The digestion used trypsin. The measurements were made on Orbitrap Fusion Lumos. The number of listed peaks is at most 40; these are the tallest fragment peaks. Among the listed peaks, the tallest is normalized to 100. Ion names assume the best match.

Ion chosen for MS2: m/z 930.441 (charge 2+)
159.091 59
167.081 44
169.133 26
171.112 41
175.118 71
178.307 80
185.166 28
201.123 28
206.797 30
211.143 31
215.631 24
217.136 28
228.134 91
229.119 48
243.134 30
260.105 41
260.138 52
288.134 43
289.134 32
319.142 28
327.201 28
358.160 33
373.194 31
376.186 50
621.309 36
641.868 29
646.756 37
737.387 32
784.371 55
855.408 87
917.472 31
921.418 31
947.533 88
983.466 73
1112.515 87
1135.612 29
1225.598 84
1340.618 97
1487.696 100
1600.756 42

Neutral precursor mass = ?
By the relation M = (m/z − 1.00728) × 2, M is 1858.867 Da.

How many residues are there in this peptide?
The peptide has 15 residues.

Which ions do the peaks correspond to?
m/z 175.118: y1 +R
m/z 621.309: y5
m/z 784.371: y6 +Y
m/z 855.408: y7 +A
m/z 983.466: y8 +Q
m/z 1112.515: y9 +E
m/z 1225.598: y10 +L
m/z 1340.618: y11 +D
m/z 1487.696: y12 +F
m/z 1600.756: y13 +L
m/z 260.105: b2 +QM
m/z 373.194: b3 +L
m/z 201.123: internal DL-28
m/z 229.119: internal DL
m/z 243.134: internal LE
m/z 358.160: internal DLE
m/z 376.186: internal LFD

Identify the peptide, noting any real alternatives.
QMLFDLEQAYNAFNR
P(correct): 98%

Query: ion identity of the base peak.
m/z: 1487.696 | Ion: y12 | Description: the last 12 residues (FDLEQAYNAFNR), charge 1+

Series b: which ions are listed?
b2 and b3.

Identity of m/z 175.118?
m/z 175.118 is y1: the last residue (R), charge 1+.

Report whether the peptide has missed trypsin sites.
No missed sites.